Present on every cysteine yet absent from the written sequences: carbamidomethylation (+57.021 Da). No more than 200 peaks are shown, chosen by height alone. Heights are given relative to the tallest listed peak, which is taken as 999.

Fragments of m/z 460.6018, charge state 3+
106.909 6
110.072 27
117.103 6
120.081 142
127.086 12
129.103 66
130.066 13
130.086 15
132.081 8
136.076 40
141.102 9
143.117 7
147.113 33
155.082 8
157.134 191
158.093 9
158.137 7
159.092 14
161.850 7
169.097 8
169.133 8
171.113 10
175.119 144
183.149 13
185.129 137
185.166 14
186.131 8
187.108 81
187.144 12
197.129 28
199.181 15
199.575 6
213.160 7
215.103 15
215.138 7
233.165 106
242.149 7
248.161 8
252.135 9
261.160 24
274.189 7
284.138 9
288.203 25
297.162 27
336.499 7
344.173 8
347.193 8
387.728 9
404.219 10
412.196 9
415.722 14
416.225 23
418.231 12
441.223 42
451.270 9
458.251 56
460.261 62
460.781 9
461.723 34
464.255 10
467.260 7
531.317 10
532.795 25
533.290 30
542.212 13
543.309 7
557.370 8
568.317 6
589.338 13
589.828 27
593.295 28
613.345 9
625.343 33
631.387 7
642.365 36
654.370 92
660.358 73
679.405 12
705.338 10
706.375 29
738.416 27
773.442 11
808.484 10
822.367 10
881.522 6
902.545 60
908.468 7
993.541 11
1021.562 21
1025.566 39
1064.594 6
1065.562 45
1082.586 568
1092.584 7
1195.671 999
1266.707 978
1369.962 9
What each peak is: 175.12 = y1+ +R; 458.25 = y3+ +PW; 654.37 = y5+ +PV; 1025.57 = y8+ +SQR; 1082.59 = y9+ +G; 1195.67 = y10+ +I; 1266.71 = y11+ +A; 185.13 = b2+ +IA; 158.09 = y1-NH3+; 344.17 = y2-NH3+; 441.22 = y3-NH3+; 1065.56 = y9-NH3+; 532.80 = y9-H2O++; 589.34 = y10-H2O++; 589.83 = y10-NH3++; 625.34 = y11-NH3++; 157.13 = a2+; 143.12 = internal IG-CO; 169.13 = internal PV-CO; 171.11 = internal IG; 197.13 = internal PV; 242.15 = internal AIG; 284.14 = internal PW; 159.09 = imm(W); 158.14 = a2+ isotope; 186.13 = b2+ isotope
Top hit: IAIGSQRPVPWR
Estimated confidence: 0.99
Modifications: none
Chemical formula: C63H102N20O15
Explained intensity: 71%
Bond coverage: 7 of 11
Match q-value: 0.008
Protein: Plasma membrane channel protein (SMACR_00943, A0A8S8ZTD7)
Protein's organism: Sordaria macrospora
Measured neutral mass: 1378.784 Da

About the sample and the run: The sample analysed here came from Sordaria macrospora. The study asks which proteins interact with the putative nucleoporin POM33 in Sordaria macrospora, and whether it anchors the STRIPAK complex. TagRFP-T pulldowns from a POM33-TagRFP-T complemented deletion strain were compared with a free TagRFP-T control strain, with three biological replicates in two independent experiments, followed by label-free quantification. Recorded for this sample: material: mycelium; medium: biomalt maize medium (BMM), liquid; time: 3 days growth; extract: anti-TagRFP-T pulldown, in-gel tryptic digest. Digest: trypsin. Instrument | Q Exactive HF. The peak lists were processed by MaxQuant, which moves fragments of known charge to their 1+ m/z.